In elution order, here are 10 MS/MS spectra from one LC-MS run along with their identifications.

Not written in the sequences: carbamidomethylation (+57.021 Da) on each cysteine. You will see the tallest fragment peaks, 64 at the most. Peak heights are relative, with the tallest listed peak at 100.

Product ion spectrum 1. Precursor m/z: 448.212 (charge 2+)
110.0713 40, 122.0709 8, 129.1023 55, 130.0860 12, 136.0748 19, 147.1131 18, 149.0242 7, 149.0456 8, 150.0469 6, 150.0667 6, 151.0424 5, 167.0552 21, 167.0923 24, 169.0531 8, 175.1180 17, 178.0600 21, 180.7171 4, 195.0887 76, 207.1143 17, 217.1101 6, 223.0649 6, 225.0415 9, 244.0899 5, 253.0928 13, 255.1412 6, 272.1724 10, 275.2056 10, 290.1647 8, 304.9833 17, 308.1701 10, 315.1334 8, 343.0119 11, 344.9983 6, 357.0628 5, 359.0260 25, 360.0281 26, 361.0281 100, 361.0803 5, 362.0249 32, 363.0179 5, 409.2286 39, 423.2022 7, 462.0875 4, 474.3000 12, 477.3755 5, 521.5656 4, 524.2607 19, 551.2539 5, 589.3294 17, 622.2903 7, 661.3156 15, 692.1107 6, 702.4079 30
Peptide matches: {"AYHDHPR": "high, 99%"}
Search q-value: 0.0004
Identified fragments: y1 = 175.1180, y2 = 272.1724, y3 = 409.2286, y4 = 524.2607, y5 = 661.3156, y2-NH3 = 255.1412, a2 = 207.1143, immonium H = 110.0713, immonium Y = 136.0748
Likely co-fragmented peptide: GHLDAGAKK, 2+, precursor 448.75. Ions: y1 = 147.1131, b2 = 195.0887, y2 = 275.2056, b3 = 308.1701, y5 = 474.3000, b6 = 551.2539, y6 = 589.3294, b7 = 622.2903

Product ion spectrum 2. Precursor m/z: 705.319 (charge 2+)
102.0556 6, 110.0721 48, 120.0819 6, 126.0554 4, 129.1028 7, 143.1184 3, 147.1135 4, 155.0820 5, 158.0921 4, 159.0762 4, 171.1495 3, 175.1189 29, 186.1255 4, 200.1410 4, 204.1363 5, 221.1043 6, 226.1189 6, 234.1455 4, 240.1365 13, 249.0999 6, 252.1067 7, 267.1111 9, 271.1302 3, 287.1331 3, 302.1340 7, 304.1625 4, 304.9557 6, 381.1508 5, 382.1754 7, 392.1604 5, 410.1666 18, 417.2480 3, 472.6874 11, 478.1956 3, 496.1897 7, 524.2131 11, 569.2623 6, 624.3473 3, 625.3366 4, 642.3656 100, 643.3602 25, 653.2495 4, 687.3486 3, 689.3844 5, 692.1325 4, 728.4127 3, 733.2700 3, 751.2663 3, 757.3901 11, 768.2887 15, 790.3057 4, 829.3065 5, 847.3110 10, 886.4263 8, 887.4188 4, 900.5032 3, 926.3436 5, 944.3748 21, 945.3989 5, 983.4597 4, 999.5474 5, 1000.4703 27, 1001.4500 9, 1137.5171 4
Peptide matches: {"[+42.0106]-TEHNEDPQIER": "high, 99%"}
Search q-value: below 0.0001
Identified fragments: y1 = 175.1189, y2 = 304.1625, y3 = 417.2480, y5 = 642.3656, y6 = 757.3901, y7 = 886.4263, y8 = 1000.4703, y9 = 1137.5171, y9++ = 569.2623, b3 = 410.1666, b4 = 524.2131, b5 = 653.2495, b6 = 768.2887, y1-NH3 = 158.0921, y2-NH3 = 287.1331, y5-H2O = 624.3473, y5-NH3 = 625.3366, y8-NH3 = 983.4597, b3-H2O = 392.1604, b6-NH3 = 751.2663, b7-H2O = 847.3110, a3 = 382.1754, int PQ = 226.1189, int EH-H2O = 249.0999, int EH = 267.1111, int EHN = 381.1508, immonium E = 102.0556, immonium H = 110.0721

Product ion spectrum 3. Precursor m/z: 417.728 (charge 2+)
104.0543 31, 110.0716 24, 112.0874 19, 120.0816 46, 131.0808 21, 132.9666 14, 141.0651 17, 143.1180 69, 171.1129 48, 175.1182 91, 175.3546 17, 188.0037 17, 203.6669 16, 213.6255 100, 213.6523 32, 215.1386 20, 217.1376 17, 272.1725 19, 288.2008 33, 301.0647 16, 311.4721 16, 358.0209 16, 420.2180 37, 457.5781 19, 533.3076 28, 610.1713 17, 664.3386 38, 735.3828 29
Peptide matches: {"VAMLTGSR": "high, 99%"}
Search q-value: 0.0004
Identified fragments: y1 = 175.1182, y4 = 420.2180, y5 = 533.3076, y6 = 664.3386, y7 = 735.3828, b2 = 171.1129, a2 = 143.1180, int LT = 215.1386, immonium M = 104.0543, immonium R-NH3 = 112.0874

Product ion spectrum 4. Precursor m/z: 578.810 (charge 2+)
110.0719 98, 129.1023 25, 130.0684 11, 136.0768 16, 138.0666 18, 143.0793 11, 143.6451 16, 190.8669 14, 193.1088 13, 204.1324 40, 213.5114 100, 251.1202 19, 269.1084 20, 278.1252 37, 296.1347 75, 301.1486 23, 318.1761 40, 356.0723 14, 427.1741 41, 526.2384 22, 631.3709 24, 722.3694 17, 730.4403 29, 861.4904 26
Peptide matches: {"SAHMVLTVNGK": "high, 99%"}
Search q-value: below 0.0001
Identified fragments: y2 = 204.1324, y3 = 318.1761, y6 = 631.3709, y7 = 730.4403, y8 = 861.4904, b3 = 296.1347, b4 = 427.1741, b5 = 526.2384, y1-H2O = 129.1023, y3-NH3 = 301.1486, b3-H2O = 278.1252, b7-H2O = 722.3694, immonium H = 110.0719

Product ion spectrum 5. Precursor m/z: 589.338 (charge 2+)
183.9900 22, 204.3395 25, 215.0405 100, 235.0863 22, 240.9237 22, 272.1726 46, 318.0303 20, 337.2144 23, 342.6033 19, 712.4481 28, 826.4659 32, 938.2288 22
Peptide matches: {"TIHNVLVEPR": "fairly high, 90%"}
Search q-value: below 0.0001
Identified fragments: y2 = 272.1726, y6 = 712.4481, y7 = 826.4659

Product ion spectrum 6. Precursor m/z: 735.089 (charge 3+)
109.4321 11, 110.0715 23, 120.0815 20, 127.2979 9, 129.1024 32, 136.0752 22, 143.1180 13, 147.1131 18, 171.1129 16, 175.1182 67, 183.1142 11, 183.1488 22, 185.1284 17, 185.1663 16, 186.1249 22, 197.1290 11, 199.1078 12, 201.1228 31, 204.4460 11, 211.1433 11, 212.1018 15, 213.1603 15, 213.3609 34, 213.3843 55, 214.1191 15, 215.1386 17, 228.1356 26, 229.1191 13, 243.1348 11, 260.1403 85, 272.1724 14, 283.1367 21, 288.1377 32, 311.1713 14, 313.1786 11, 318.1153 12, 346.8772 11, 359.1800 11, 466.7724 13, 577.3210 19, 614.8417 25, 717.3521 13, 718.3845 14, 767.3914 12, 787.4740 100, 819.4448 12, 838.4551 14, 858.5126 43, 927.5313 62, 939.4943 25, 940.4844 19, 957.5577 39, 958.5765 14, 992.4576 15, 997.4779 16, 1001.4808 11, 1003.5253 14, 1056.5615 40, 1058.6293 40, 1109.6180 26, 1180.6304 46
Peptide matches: {"EVVRPHLTNVTVAPITTTVR": "fairly high, 90%"}
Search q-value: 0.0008
Identified fragments: y1 = 175.1182, y5 = 577.3210, y7 = 787.4740, y8 = 858.5126, y9 = 957.5577, y10 = 1058.6293, b2 = 229.1191, b8++ = 466.7724, b11-H2O++ = 614.8417, a2 = 201.1228, immonium H = 110.0715

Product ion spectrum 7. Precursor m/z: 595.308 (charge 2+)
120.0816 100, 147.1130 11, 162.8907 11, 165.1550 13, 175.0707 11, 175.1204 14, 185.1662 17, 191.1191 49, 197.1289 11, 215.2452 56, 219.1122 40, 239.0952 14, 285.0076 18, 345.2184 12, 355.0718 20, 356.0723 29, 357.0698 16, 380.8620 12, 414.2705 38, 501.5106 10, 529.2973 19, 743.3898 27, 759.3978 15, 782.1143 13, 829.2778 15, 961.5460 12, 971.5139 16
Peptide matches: {"FAEVDVDGPLK": "high, 99%"}
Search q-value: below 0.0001
Identified fragments: y1 = 147.1130, y4 = 414.2705, y5 = 529.2973, y7 = 743.3898, y9 = 971.5139, b2 = 219.1122, a2 = 191.1191, immonium F = 120.0816

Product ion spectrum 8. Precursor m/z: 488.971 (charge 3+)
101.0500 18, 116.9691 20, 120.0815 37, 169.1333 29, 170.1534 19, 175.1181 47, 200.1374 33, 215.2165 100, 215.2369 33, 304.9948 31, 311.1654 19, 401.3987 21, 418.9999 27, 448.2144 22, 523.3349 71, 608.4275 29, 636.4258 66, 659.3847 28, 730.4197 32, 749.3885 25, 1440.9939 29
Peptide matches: {"RLPVGIVANGVLTR": "fairly high, 90%"}
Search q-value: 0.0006
Identified fragments: y1 = 175.1181, y6 = 659.3847, y7 = 730.4197, b5 = 523.3349, b6 = 636.4258, a6 = 608.4275

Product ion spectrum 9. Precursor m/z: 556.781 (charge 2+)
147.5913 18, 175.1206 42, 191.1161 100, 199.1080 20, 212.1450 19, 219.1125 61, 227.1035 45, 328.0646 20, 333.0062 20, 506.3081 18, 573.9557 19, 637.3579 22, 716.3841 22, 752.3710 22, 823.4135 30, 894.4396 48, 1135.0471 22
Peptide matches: {"AFAADMAFLR": "high, 99%"}
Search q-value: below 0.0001
Identified fragments: y1 = 175.1206, y4 = 506.3081, y5 = 637.3579, y6 = 752.3710, y7 = 823.4135, y8 = 894.4396, b2 = 219.1125, a2 = 191.1161

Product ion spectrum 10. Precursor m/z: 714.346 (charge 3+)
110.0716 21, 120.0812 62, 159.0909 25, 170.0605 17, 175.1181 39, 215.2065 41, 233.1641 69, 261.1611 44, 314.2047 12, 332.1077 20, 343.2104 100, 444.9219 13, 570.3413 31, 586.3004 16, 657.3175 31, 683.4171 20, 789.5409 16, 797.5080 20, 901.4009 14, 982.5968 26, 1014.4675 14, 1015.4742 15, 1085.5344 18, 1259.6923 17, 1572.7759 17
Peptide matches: {"LFLQCAWHALEDAGADPAR": "fairly high, 90%"}
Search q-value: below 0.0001
Identified fragments: y1 = 175.1181, y3 = 343.2104, y6 = 586.3004, y9 = 901.4009, y10 = 1014.4675, y11 = 1085.5344, b2 = 261.1611, a2 = 233.1641, immonium H = 110.0716, immonium F = 120.0812, immonium W = 159.0909, y10 iso1 = 1015.4742

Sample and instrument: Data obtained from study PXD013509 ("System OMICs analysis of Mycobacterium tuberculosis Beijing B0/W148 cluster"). The sample under study is from Mycobacterium tuberculosis. Recorded for this sample: material: cells; medium: Middlebrook 7H9 with OADC; extract: whole-cell lysate, in-gel trypsin digest. Enzyme used for proteolysis: trypsin. Analysis was carried out on Q Exactive.